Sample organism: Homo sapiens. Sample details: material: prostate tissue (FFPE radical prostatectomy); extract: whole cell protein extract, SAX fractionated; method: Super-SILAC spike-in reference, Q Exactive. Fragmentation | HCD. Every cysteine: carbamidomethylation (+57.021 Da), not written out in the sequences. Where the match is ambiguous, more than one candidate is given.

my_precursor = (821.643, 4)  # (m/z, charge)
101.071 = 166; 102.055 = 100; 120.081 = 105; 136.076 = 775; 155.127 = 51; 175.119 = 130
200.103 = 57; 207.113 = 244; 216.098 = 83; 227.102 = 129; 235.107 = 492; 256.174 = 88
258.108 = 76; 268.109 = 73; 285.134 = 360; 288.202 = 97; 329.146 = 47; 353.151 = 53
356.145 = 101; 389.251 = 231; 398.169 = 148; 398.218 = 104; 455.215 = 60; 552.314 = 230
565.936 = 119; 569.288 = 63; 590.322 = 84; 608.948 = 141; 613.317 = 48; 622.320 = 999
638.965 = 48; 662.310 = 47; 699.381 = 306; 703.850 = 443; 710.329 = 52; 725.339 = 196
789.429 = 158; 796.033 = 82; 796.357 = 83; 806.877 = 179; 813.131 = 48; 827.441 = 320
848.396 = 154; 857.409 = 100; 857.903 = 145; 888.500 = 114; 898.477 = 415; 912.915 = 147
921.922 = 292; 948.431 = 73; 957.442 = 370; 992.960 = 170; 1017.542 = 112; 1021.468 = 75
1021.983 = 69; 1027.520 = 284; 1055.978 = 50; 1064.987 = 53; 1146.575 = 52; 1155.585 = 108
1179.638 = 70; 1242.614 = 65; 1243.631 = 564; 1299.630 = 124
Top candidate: FHIGSNALNHTEQYTEAAGSQEAQFYTLR
Certainty: secure
Chemical formula: C144H211N41O48
Calculated mass: 3282.5330 Da
Matched intensity: 57%
Protein match: Xaa-Arg dipeptidase (PM20D2, Q8IYS1)
Protein positions: 368-396
Organism: Homo sapiens
Neutral mass: 3282.543 Da
Fragment ions:
- y(1) +R, 175.12
- y(2) +L, 288.20
- y(3) +T, 389.25
- y(4) +Y, 552.31
- y(5) +F, 699.38
- y(6) +Q, 827.44
- y(7) +A, 898.48
- y(8) +E, 1027.52
- y(9) +Q, 1155.59
- y(10) +S, 1242.61
- y(11) +G, 1299.63
- b(2) +FH, 285.13
- b(3) +I, 398.22
- b(14)++, 806.88
- b(15)++ +T, 857.41
- b(16)++ +E, 921.92
- b(17)++ +A, 957.44
- b(18)++ +A, 992.96
- b(18)+++, 662.31
- b(19)++ +G, 1021.47
- b(20)++ +S, 1064.99
- b(20)+++, 710.33
- b(22)+++ +QE, 796.03
- y(9)-H2O++, 569.29
- b(15)-H2O++, 848.40
- b(16)-H2O++, 912.92
- b(17)-H2O++, 948.43
- b(20)-H2O++, 1055.98
- int AQ, 200.10
- int SQ, 216.10
- int EQ, 258.11
- int QEA, 329.15
- immonium Q, 101.07
- immonium E, 102.06
- immonium F, 120.08
- immonium Y, 136.08
- b(15)++ isotope, 857.90